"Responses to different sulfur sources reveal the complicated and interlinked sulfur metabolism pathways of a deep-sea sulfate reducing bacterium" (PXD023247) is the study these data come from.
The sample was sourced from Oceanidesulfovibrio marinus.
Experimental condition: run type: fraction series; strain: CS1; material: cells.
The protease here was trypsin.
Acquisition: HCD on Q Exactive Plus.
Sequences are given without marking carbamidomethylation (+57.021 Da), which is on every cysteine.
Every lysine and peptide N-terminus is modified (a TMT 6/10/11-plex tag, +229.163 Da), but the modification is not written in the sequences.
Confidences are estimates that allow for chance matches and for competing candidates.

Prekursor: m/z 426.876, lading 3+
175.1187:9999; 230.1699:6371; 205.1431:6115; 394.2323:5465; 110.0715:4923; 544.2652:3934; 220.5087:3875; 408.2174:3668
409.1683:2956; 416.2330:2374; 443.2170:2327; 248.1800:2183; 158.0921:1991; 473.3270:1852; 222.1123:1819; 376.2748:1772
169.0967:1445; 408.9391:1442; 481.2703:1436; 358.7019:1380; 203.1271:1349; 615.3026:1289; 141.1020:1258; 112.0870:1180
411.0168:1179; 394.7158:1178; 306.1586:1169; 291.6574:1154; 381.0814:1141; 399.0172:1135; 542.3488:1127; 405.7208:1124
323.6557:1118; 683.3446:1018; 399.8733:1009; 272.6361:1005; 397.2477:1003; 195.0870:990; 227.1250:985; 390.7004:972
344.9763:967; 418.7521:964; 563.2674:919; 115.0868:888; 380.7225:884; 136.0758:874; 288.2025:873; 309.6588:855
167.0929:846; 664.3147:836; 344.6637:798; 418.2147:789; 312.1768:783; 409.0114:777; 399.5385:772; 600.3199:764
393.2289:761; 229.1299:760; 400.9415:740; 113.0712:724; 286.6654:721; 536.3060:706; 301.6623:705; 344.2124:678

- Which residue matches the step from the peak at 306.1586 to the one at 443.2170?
  Spacing 137.0584 -> histidine (H), residue mass 137.0589.

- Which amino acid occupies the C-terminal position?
  The residue is arginine (R).

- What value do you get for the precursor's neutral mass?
  (m/z − 1.00728) × 3 = 1277.606 Da.

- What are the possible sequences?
  * EGM[Oxidation]TATHMR, 99%

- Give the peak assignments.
  imm. H 110.0715, imm. R-NH3 112.0870, y1-NH3 158.0921, y1 175.1187, y3^2 222.1123, cleaved tag 230.1699, y4^2 272.6361, y2 306.1586, b2 416.2330, y3 443.2170, y4 544.2652, b3 563.2674, b4-CH4SO 600.3199, y5 615.3026, b4 664.3147

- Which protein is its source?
  Flagellar motor protein MotB (DQK91_13275, A0A6P1ZF66), residues 35 to 43.